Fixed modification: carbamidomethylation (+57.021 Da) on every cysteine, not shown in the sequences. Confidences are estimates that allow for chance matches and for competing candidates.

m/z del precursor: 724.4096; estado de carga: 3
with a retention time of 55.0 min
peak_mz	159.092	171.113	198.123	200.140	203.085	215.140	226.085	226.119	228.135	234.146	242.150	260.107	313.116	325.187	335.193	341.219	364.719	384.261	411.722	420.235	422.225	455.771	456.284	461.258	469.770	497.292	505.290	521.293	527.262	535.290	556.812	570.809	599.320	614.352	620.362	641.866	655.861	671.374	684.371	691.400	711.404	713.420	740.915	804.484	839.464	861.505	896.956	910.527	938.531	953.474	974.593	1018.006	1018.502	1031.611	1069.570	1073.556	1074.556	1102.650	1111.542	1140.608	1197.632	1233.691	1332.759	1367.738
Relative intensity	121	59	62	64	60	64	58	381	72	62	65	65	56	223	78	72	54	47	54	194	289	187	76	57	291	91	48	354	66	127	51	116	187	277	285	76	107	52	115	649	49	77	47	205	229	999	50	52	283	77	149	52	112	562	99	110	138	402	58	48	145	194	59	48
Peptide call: KKDELPQVMAGLGIAVVSTSK (0.99)
Modifications: none; Calculated monoisotopic mass: 2170.2031 Da; Precursor error: +1.8 ppm; Intensity explained: 83%; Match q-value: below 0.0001; Organism: Photorhabdus laumondii; Order not shown by the fragments: K1-L5, S20-K21
Annotation: {"y2": 234.146, "y3": 335.193, "y4": 422.225, "y5": 521.293, "y6": 620.362, "y7": 691.400, "y8": 804.484, "y9": 861.505, "y10": 974.593, "y11": 1031.611, "y12": 1102.650, "y13": 1233.691, "y14": 1332.759, "b5": 614.352, "b6": 711.404, "b7": 839.464, "b7++": 420.235, "b8": 938.531, "b8++": 469.770, "b9": 1069.570, "b9++": 535.290, "b10": 1140.608, "b10++": 570.809, "b11": 1197.632, "b11++": 599.320, "b12++": 655.861, "b13": 1367.738, "b13++": 684.371, "b14++": 740.915, "b7-NH3++": 411.722, "b8-NH3++": 461.258, "a8": 910.527, "int(GL)": 171.113, "int(PQ-CO)": 198.123, "int(QV-CO)": 200.140, "int(MA)": 203.085, "int(PQ)": 226.119, "int(QV)": 228.135, "int(AGL)": 242.150, "int(MAG)": 260.107, "int(PQV)": 325.187, "int(GLGI)": 341.219, "int(PQVMA)": 527.262}

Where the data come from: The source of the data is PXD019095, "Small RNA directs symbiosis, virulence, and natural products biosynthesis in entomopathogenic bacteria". Sample origin: Photorhabdus laumondii. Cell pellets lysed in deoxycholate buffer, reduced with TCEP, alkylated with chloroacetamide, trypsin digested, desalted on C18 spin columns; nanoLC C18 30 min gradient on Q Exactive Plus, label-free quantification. Digestion enzyme: trypsin.